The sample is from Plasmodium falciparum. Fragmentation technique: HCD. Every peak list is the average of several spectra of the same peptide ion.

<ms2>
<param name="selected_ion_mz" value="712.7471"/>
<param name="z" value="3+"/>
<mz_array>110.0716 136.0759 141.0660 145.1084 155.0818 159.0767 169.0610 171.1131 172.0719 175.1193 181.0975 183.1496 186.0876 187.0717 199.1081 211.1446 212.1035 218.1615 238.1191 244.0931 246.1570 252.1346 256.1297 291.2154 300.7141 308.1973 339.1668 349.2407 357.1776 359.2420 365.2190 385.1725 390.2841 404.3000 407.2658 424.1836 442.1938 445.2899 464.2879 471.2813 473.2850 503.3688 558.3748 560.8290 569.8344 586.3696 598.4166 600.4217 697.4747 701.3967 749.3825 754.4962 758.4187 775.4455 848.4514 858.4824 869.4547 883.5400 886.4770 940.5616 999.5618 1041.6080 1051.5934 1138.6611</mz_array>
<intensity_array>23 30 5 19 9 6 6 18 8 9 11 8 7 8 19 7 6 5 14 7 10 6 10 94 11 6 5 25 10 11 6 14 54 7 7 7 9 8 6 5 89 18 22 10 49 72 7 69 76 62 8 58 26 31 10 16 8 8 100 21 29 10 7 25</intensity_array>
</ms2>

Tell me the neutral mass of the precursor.
Multiplying (m/z − 1.00728) by 3 gives a neutral mass of 2135.219 Da.

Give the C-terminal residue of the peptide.
Lysine [K].

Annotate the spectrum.
141.0660 is int(TG-18), 145.1084 is tag ion, 155.0818 is int(GP), 159.0767 is int(TG), 169.0610 is int(GE-18), 171.1131 is int(PT-28), 172.0719 is int(NG), 181.0975 is int(PT-18), 183.1496 is int(IP-28), 186.0876 is int(GQ), 187.0717 is int(GE), 199.1081 is int(PT), 211.1446 is int(IP), 218.1615 is a1, 238.1191 is int(PTG-18), 244.0931 is int(GEG), 246.1570 is b1, 252.1346 is int(GPP), 256.1297 is int(PTG), 291.2154 is y1, 300.7141 is y4^2+, 308.1973 is int(PPL), 349.2407 is y5^2+, 359.2420 is b2, 365.2190 is int(GPPL), 385.1725 is int(PTGE), 390.2841 is y2, 407.2658 is int(PPLV), 442.1938 is int(PTGEG), 445.2899 is a3, 473.2850 is b3, 503.3688 is y3, 558.3748 is a4, 560.8290 is y10-18^2+, 569.8344 is y10^2+, 586.3696 is b4, 600.4217 is y4, 697.4747 is y5, 754.4962 is y6, 883.5400 is y7, 940.5616 is y8, 1041.6080 is y9, 1138.6611 is y10

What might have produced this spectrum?
[iTRAQ4plex]-TLNINGQIPTGEGPPLVK[iTRAQ4plex] [99%]

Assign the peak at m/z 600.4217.
That's y4 at m/z 600.4217, in other words the last 4 residues (PLVK), charge 1+.